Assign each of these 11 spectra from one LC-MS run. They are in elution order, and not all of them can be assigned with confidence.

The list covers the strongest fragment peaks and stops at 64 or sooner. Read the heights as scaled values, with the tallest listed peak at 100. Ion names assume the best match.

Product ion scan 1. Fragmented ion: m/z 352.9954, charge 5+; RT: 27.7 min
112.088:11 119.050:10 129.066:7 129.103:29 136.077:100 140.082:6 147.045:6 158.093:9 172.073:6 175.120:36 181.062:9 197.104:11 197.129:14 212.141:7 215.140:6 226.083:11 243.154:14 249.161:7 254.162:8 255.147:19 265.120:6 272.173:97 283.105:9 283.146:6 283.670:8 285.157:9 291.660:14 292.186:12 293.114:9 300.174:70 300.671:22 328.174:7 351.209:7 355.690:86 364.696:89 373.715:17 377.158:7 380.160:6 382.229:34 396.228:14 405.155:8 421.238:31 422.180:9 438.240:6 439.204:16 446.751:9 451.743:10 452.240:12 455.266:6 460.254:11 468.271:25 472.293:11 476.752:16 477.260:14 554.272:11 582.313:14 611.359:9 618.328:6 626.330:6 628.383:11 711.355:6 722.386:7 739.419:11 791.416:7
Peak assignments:
112.088 → imm R-NH3
136.077 → imm Y
158.093 → y1-NH3
172.073 → int NG
175.120 → y1
243.154 → y4²⁺
254.162 → y2-H2O
255.147 → y2-NH3
265.120 → int YE-CO
272.173 → y2
285.157 → int NGL
291.660 → y5-NH3²⁺
293.114 → int YE
300.174 → y5²⁺
328.174 → int NGR
355.690 → y6-H2O²⁺
364.696 → y6²⁺
396.228 → b7²⁺
421.238 → y7²⁺
451.743 → b8-H2O²⁺
452.240 → b8-H2O²⁺ 13C
468.271 → y4-NH3
476.752 → y8-H2O²⁺
582.313 → y5-NH3
611.359 → b6-NH3
628.383 → b6
711.355 → y6-NH3
Proposed peptides:
* KSKNGLYEIENGRPR	99%
Precursor error: +4.4 ppm | Bonds covered: 8 of 14 | Protein's organism: Homo sapiens

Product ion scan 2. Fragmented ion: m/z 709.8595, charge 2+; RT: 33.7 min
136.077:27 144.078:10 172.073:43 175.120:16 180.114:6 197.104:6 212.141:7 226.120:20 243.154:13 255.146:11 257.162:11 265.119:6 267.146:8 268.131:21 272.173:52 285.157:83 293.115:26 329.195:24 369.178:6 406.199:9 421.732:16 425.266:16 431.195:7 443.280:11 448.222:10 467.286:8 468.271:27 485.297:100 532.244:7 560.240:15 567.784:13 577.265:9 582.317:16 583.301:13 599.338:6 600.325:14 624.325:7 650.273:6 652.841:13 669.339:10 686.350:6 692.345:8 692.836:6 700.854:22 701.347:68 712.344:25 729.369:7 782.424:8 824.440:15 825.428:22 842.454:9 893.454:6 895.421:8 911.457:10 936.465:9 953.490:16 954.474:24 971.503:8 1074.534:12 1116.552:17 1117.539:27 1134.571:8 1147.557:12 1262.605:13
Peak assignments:
136.077 → imm Y
144.078 → a2
172.073 → b2
175.120 → y1
255.146 → y2-NH3
257.162 → a3
265.119 → int YE-CO
267.146 → b3-H2O
268.131 → b3-NH3
272.173 → y2
285.157 → b3
293.115 → int YE
406.199 → int LYE
421.732 → y7²⁺
431.195 → b4-NH3
448.222 → b4
467.286 → y4-H2O
468.271 → y4-NH3
485.297 → y4
560.240 → b5-NH3
567.784 → y9²⁺
577.265 → b5
583.301 → y5-NH3
600.325 → y5
624.325 → y10²⁺
652.841 → y11²⁺
700.854 → p-H2O²⁺
701.347 → p-NH3²⁺
712.344 → y6-NH3
729.369 → y6
824.440 → y7-H2O
825.428 → y7-NH3
842.454 → y7
953.490 → y8-H2O
954.474 → y8-NH3
971.503 → y8
1116.552 → y9-H2O
1117.539 → y9-NH3
1134.571 → y9
Proposed peptides:
* NGLYEIEN[Deamidated]GRPR	99%
Precursor error: +6.7 ppm | Bonds covered: 10 of 11 | Protein's organism: Homo sapiens

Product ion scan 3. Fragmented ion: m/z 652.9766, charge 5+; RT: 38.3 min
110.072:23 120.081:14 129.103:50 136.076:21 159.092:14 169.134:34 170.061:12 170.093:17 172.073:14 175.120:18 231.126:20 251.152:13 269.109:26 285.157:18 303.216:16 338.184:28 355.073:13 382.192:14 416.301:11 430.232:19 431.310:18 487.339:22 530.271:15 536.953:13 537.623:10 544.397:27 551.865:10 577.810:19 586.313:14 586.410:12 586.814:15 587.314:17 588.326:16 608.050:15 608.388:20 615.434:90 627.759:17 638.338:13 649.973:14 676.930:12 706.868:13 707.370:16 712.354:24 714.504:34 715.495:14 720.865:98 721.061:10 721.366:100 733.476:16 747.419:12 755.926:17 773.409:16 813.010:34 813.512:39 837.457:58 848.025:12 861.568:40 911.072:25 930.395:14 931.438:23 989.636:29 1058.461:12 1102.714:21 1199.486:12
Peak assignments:
110.072 → imm H
120.081 → imm F
129.103 → y1-H2O
159.092 → imm W
172.073 → int GN
251.152 → int HI
269.109 → int MH
303.216 → y2
382.192 → int IMH
431.310 → y3
530.271 → b9²⁺
544.397 → y4
551.865 → y9²⁺
577.810 → b10-H2O²⁺
586.313 → b4
586.814 → b10²⁺
587.314 → b10²⁺ 13C
615.434 → y5
676.930 → y11²⁺
712.354 → b12-NH3²⁺
714.504 → y6
720.865 → b12²⁺
721.366 → b12²⁺ 13C
813.010 → y14²⁺
813.512 → y14²⁺ 13C
861.568 → y7
911.072 → y16²⁺
931.438 → b8
989.636 → y8
1102.714 → y9
Proposed peptides:
* WKRDSSGNKIMHPVSGKHILQFVAIKRK	99%
Precursor error: +6.9 ppm | Bonds covered: 15 of 27 | Protein's organism: Homo sapiens

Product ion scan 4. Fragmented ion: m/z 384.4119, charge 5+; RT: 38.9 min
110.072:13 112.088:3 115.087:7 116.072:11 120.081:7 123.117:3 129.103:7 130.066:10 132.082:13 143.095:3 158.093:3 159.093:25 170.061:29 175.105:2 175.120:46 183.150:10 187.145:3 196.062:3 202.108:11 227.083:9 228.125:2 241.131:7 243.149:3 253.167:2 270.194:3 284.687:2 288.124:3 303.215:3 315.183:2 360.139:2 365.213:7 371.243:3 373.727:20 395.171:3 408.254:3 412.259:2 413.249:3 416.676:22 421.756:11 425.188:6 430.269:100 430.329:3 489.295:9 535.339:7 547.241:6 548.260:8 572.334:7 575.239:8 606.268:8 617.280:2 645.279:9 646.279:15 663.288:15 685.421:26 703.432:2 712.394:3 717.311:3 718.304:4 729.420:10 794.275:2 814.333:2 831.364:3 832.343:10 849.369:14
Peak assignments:
110.072 → imm H
112.088 → imm R-NH3
158.093 → y1-NH3
159.093 → imm W
175.120 → y1
288.124 → b5-NH3²⁺
303.215 → y2
315.183 → int WK
365.213 → y5-NH3²⁺
371.243 → int ITR
373.727 → y5²⁺
395.171 → int HAAD
416.676 → b8-NH3²⁺
421.756 → y6-NH3²⁺
425.188 → b8²⁺
430.269 → y6²⁺
489.295 → y3
535.339 → y8²⁺
572.334 → int TRWK
575.239 → b5-NH3
606.268 → int PNHAAD
646.279 → b6-NH3
717.311 → b7-NH3
729.420 → y5-NH3
831.364 → b8-H2O
832.343 → b8-NH3
849.369 → b8
Proposed peptides:
* WGPNHAADPIITRWKR	90%
Precursor error: +5.7 ppm | Bonds covered: 6 of 15 | Protein's organism: Homo sapiens

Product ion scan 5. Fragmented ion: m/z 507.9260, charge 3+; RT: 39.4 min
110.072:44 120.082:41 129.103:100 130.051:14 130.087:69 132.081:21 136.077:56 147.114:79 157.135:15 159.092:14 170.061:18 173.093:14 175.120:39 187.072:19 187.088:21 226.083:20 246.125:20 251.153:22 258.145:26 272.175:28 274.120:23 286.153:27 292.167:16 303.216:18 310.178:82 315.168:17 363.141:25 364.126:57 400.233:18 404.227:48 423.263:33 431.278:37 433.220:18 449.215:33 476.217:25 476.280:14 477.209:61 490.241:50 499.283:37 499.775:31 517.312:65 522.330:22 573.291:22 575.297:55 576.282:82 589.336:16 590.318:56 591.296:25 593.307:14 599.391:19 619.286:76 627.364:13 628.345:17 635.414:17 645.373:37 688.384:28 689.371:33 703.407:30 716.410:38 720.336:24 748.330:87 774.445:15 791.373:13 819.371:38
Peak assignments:
120.082 → imm F
129.103 → y1-H2O
130.087 → y1-NH3
147.114 → y1
258.145 → y2-H2O
286.153 → b2
315.168 → int LNS
433.220 → b3
476.280 → y4
490.241 → b4
573.291 → y5-NH3
590.318 → y5
591.296 → a5
619.286 → b5
703.407 → y6
720.336 → a6
748.330 → b6
774.445 → y7
791.373 → a7
819.371 → b7
Proposed peptides:
* REFGEEALNSLQ[Deamidated]K	95%
Precursor error: +6.0 ppm | Bonds covered: 9 of 12 | Protein's organism: Homo sapiens

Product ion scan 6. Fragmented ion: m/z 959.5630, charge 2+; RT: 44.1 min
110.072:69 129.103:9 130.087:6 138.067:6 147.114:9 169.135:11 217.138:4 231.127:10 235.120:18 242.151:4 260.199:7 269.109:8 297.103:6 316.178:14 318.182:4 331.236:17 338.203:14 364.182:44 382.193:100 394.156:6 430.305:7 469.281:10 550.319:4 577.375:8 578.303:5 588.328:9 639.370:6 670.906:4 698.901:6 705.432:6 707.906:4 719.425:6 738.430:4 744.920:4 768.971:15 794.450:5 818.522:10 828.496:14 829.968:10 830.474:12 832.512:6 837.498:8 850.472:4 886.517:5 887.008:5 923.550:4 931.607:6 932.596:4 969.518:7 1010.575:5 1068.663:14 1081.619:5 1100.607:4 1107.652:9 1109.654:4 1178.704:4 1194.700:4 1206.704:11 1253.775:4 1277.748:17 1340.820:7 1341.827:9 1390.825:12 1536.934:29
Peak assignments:
110.072 → imm H
129.103 → y1-H2O
130.087 → y1-NH3
147.114 → y1
217.138 → a2
235.120 → int HP
242.151 → int LQ
260.199 → y2
269.109 → int MH
318.182 → int FVA
331.236 → y3
364.182 → b3-H2O
382.193 → b3
430.305 → y4
469.281 → int PVSGK
577.375 → y5
670.906 → y12²⁺
705.432 → y6
744.920 → b13²⁺
768.971 → y14²⁺
794.450 → b14²⁺
818.522 → y7
828.496 → y15-H2O²⁺
829.968 → b15²⁺
830.474 → b15²⁺ 13C
837.498 → y15²⁺
850.472 → b8
886.517 → b16²⁺
931.607 → y8
969.518 → b9-H2O
1068.663 → y9
1100.607 → b10
1253.775 → y11
1340.820 → y12
1341.827 → y12 13C
1536.934 → y14
Proposed peptides:
* IMHPVSGKHILQFVAIK	99%
Precursor error: +4.8 ppm | Bonds covered: 13 of 16 | Protein's organism: Homo sapiens

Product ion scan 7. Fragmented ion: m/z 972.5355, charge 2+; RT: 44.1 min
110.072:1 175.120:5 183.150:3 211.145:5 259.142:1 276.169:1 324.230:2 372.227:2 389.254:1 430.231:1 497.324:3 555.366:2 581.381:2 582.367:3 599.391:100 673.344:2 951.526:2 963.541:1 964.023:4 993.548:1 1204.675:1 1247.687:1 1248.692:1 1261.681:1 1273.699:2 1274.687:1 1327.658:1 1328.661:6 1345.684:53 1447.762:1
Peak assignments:
110.072 → imm H
175.120 → y1
183.150 → int PI-CO
211.145 → int PI
259.142 → y2-NH3
276.169 → y2
324.230 → int PII
372.227 → y3-NH3
389.254 → y3
497.324 → b5
581.381 → y5-H2O
582.367 → y5-NH3
599.391 → y5
673.344 → b13²⁺
951.526 → b9
963.541 → p-H2O²⁺
964.023 → p-NH3²⁺
993.548 → y9
1261.681 → y12
1327.658 → b13-H2O
1328.661 → b13-NH3
1345.684 → b13
1447.762 → y13
Proposed peptides:
* GLLGRWGPNHAADPIITR	90%
Precursor error: +3.8 ppm | Bonds covered: 7 of 17 | Protein's organism: Homo sapiens

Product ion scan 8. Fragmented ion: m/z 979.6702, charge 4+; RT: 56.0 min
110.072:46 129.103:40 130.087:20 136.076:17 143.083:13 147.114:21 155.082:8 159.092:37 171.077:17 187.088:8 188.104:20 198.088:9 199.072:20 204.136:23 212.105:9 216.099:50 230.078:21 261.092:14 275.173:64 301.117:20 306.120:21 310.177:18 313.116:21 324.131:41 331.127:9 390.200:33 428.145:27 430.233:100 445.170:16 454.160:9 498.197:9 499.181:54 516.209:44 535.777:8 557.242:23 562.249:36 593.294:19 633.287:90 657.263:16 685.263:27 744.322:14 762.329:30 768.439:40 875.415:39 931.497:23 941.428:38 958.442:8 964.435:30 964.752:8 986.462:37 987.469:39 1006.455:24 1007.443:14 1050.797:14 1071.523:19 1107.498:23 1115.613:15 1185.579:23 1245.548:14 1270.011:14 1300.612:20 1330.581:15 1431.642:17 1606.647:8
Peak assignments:
110.072 → imm H
129.103 → y1-H2O
130.087 → y1-NH3
136.076 → imm Y
147.114 → y1
159.092 → imm W
187.088 → y4-NH3²⁺
188.104 → a2
198.088 → b2-H2O
199.072 → b2-NH3
204.136 → y2
216.099 → b2
230.078 → int DN
261.092 → int ME
275.173 → y3
301.117 → int DNA
313.116 → b3-H2O
331.127 → b3
390.200 → y4
428.145 → b4-NH3
445.170 → b4
498.197 → b5-H2O
499.181 → b5-NH3
516.209 → b5
562.249 → y6
633.287 → y7
685.263 → b6-NH3
744.322 → y8-H2O
762.329 → y8
875.415 → y9
1006.455 → y10
1431.642 → y14-CH4SO
Proposed peptides:
* NTDNAWMETEAVNYHDETGEIM[Oxidation]DNLMLEAGDDAGK	55%
* NTDNAWM[Oxidation]ETEAVNYHDETGEIMDNLMLEAGDDAGK	35%
Protein's organism: Homo sapiens

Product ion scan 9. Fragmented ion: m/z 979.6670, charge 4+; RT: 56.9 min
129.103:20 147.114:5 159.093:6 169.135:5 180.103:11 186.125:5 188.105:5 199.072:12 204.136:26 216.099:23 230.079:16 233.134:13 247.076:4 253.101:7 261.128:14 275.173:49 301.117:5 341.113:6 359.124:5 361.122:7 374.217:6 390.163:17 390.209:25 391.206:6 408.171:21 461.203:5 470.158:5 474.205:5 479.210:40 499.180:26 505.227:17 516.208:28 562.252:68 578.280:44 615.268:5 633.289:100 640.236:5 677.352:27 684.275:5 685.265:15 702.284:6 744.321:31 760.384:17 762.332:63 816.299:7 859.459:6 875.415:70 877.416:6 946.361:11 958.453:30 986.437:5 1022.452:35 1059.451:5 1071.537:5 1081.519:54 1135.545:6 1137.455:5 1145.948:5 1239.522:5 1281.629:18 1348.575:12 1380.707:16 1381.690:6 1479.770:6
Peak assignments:
129.103 → y1-H2O
147.114 → y1
159.093 → imm W
186.125 → y2-H2O
188.105 → a2
199.072 → b2-NH3
204.136 → y2
216.099 → b2
230.079 → int DN
233.134 → int LM[Oxidation]-CO
247.076 → int MD
261.128 → int LM[Oxidation]
275.173 → y3
301.117 → int DNA
359.124 → int AGDD
361.122 → int MDN
474.205 → int IMDN
499.180 → b5-NH3
505.227 → y5
516.208 → b5
562.252 → y6
633.289 → y7
684.275 → b6-H2O
685.265 → b6-NH3
702.284 → b6
744.321 → y8-H2O
762.332 → y8
816.299 → b7-NH3
875.415 → y9
958.453 → y10-CH4SO
1022.452 → y10
1071.537 → y11-CH4SO
1135.545 → y11
1145.948 → b20-NH3²⁺
Proposed peptides:
* NTDNAWMETEAVNYHDETGEIMDNLM[Oxidation]LEAGDDAGK	85%
Precursor error: +5.0 ppm | Bonds covered: 13 of 34 | Protein's organism: Homo sapiens

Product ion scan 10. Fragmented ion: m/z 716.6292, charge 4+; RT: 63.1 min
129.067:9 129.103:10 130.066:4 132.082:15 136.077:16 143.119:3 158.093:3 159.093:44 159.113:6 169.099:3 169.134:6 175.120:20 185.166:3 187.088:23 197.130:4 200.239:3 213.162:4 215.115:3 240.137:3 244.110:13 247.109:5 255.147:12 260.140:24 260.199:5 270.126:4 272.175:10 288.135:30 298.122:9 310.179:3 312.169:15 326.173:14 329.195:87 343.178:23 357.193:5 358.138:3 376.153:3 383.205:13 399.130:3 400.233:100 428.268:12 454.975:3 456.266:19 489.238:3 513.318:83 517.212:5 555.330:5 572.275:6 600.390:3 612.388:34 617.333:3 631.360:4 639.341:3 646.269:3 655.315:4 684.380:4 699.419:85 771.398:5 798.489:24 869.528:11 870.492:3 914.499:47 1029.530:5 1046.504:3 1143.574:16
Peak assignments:
129.067 → int AG
129.103 → a2
136.077 → imm Y
158.093 → y1-NH3
159.093 → imm W
169.134 → int PV-CO
175.120 → y1
185.166 → int LV-CO
197.130 → int PV
213.162 → int LV
244.110 → int GW
255.147 → y2-NH3
272.175 → y2
312.169 → y3-NH3
326.173 → int PVE
329.195 → y3
343.178 → b3
357.193 → int GWL
383.205 → y4-NH3
400.233 → y4
428.268 → a4
456.266 → b4
489.238 → int PVEY
513.318 → y5
555.330 → b5
612.388 → y6
684.380 → b6
699.419 → y7
798.489 → y8
869.528 → y9
Proposed peptides:
* VGWLVEWQDYKPVEYTAVSVLAGPR picked at isotope +1	90%
Bonds covered: 13 of 24 | Protein's organism: Homo sapiens

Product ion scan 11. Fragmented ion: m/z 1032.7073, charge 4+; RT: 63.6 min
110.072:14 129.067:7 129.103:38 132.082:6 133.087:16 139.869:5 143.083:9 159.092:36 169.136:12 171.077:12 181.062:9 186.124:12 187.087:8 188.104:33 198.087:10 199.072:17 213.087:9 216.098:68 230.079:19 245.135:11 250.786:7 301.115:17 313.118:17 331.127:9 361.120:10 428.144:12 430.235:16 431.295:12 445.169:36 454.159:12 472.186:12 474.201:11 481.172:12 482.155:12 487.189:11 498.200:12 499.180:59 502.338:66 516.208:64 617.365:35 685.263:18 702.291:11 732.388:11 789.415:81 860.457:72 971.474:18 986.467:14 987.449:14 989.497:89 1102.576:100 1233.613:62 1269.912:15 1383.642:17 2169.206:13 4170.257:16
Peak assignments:
110.072 → imm H
129.067 → int AG
129.103 → y1-H2O
159.092 → imm W
186.124 → int GK
188.104 → a2
198.087 → b2-H2O
199.072 → b2-NH3
216.098 → b2
230.079 → int DN
245.135 → int IM
301.115 → int DNA
313.118 → b3-H2O
331.127 → b3
361.120 → int MDN
428.144 → b4-NH3
431.295 → y4
445.169 → b4
474.201 → int IMDN
498.200 → b5-H2O
499.180 → b5-NH3
502.338 → y5
516.208 → b5
617.365 → y6
685.263 → b6-NH3
702.291 → b6
732.388 → y7
789.415 → y8
860.457 → y9
971.474 → y10-H2O
989.497 → y10
1102.576 → y11
1233.613 → y12
1383.642 → y25²⁺
Proposed peptides:
* NTDNAWMETEAVN[Deamidated]YHDETGEIMDNLMLEAGDDAGKVK	45%
* NTDNAWMETEAVNYHDETGEIMDN[Deamidated]LMLEAGDDAGKVK	30%
* NTDNAWMETEAVNYHDETGEIMDNLMLEAGDDAGKVK picked at isotope +1	15%
Protein's organism: Homo sapiens

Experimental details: The biological material was derived from Homo sapiens. Digestion of the proteins employed trypsin. Ions fragmented via HCD.